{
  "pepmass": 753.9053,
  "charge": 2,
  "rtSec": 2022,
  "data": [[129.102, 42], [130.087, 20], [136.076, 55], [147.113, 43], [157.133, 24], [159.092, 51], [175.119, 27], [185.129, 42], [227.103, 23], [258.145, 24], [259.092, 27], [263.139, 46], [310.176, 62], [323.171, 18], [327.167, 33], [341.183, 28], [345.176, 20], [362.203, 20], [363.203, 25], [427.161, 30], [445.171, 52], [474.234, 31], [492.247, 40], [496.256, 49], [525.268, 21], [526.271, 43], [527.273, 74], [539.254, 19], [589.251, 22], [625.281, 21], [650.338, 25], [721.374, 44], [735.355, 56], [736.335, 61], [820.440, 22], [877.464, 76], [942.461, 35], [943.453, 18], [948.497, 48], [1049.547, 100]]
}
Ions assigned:
  147.113 y1
  650.338 y6
  721.374 y7
  820.440 y8
  877.464 y9
  948.497 y10
  1049.547 y11
  185.129 b2
  129.102 y1-18
  130.087 y1-17
  258.145 y2-18
  345.176 y3-18
  341.183 b4-18
  157.133 a2
Best match: IASSVTAGVASSLSEK - high, 99%
Modified residues: none | Intensity explained: 37% | Cleavages seen: 8 of 15 | Taxon: Homo sapiens | Observed mass: 1505.796 Da | Stretches of unproven order: I1-A2, S3-V5, S11-E15

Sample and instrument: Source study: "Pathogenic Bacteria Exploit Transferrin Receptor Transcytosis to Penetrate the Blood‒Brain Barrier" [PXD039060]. This one is from Homo sapiens. Sample conditions: strain: HBMEC (human brain microvascular endothelial cells). Digested with trypsin. The instrument in this experiment was Q Exactive HF; ions were fragmented by HCD.